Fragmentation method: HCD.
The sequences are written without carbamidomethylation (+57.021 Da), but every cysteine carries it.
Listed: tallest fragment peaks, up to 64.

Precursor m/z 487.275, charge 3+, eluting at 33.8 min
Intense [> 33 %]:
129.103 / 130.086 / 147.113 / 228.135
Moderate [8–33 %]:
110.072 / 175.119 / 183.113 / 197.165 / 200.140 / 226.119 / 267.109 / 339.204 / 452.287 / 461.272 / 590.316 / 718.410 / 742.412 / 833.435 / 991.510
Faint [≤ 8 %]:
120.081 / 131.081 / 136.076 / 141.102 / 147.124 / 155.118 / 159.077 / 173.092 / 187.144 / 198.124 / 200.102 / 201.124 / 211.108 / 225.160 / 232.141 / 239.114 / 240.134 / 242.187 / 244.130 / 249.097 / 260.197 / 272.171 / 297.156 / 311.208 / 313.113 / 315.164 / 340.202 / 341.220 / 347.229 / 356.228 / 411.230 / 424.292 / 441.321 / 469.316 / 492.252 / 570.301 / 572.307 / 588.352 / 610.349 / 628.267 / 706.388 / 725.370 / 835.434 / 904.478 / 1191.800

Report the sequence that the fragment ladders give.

The uncharged mass of the precursor at m/z 487.275 (3+) is 1458.803 Da.

The y series goes from the C-terminus, and its starting value is water plus a proton (19.018):
y1 147.113: +128.095 = K
y2 260.197: +113.084 = L/I
y3 347.229: +87.032 = S
y4 461.272: +114.043 = N
y5 590.316: +129.044 = E
y6 718.410: +128.094 = K
y7 833.435: +115.025 = D
y8 904.478: +71.043 = A
y9 991.510: +87.032 = S
From the last y ion to the whole peptide (MH+): 468.30 = an unresolved gap

b series, N-terminal residue first, counted from a proton (1.007):
b2 242.187: +241.180 = a gap that may be K + L/I (this step gives no order)
b3 356.228: +114.041 = N
b4 469.316: +113.088 = L/I
b? 742.412: +273.096 = a gap that may be C(+57.02) + L/I, or S + W (this step gives no order)

Reading, N- to C-terminus: [gap 241.180]NLSADKENSLK (unresolved stretches are given as masses). Mass does not tell L from I, so L stands for either.

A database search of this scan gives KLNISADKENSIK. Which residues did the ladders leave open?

The gap of 241.180 is KL, calculated 241.179.
The peptide's calculated mass is 1458.804 Da.

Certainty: 0.99
Explained peaks:
129.103 y_1-H2O
130.086 y_1-NH3
147.113 y_1
225.160 b_2-NH3
242.187 b_2
260.197 y_2
297.156 int. NIS-H2O
315.164 int. NIS
339.204 b_3-NH3
341.220 int. LNI
347.229 y_3
356.228 b_3
441.321 a_4
452.287 b_4-NH3
461.272 y_4
469.316 b_4
572.307 y_5-H2O
590.316 y_5
718.410 y_6
742.412 b_7
833.435 y_7
904.478 y_8
991.510 y_9